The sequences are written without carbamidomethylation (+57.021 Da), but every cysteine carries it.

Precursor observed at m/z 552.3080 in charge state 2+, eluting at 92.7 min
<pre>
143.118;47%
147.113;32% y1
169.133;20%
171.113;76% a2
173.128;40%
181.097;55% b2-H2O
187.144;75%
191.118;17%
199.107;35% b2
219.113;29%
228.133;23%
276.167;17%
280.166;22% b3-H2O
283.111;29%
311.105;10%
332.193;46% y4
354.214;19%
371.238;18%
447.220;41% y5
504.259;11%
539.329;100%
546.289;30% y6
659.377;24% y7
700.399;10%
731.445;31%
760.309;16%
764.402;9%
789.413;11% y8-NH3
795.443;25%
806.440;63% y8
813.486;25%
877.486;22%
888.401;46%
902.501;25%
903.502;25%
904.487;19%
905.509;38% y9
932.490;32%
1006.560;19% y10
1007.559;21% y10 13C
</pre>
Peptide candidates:
* PTVFLVDGAGK [0.99]
Elemental formula: C51H82N12O15
Backbone bonds with an ion: 8 of 10
From protein: DNA-directed RNA polymerase subunit beta' (rpoC, Q6MJ10)
Residues: 1057-1067
Protein's organism: Bdellovibrio bacteriovorus
Observed mass: 1102.601 Da

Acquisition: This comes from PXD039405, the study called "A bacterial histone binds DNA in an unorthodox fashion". Sample conditions: organism: Bdellovibrio bacteriovorus; material: cells; extract: whole cell extract; method: Q Exactive, HCD, 120 min gradient. Cleaved with trypsin. Peptides were fragmented with HCD.